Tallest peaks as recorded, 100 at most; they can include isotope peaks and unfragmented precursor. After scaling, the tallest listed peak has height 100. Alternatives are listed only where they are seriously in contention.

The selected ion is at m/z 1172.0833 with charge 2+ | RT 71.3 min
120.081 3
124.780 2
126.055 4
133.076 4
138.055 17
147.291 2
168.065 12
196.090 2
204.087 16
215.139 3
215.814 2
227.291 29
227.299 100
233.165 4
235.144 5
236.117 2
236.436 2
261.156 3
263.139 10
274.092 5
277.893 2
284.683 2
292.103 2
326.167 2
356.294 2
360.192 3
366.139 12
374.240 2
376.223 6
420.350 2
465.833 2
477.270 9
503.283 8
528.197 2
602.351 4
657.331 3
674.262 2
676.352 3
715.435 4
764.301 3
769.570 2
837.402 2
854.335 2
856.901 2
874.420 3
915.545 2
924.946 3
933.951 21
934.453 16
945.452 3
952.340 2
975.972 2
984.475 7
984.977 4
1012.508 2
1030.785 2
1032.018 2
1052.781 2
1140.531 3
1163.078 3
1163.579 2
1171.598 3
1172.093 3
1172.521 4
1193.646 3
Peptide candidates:
1) VYLTPDGTSSEYDSILVEINK: 0.99
Monoisotopic mass: 2342.1529 Da | Explained intensity: 29% | Protein: Plexin-B2 (PLXNB2, O15031) | Neutral mass: 2342.152 Da
Identified fragments: 235.14 is a2; 261.16 is y2; 263.14 is b2; 374.24 is y3; 376.22 is b3; 477.27 is b4; 503.28 is y4; 602.35 is y5; 715.44 is y6; 915.55 is y8; 924.95 is y17-H2O++; 933.95 is y17++; 934.45 is y17++ 13C; 975.97 is y18-NH3++; 984.48 is y18++; 984.98 is y18++ 13C; 1032.02 is y19-H2O++; 1163.08 is prec-H2O++; 1163.58 is prec-H2O++ 13C; 1193.65 is y10

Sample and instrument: Source species: Homo sapiens. The peptides result from digestion with trypsin. Measured on Orbitrap Exploris 480 (HCD).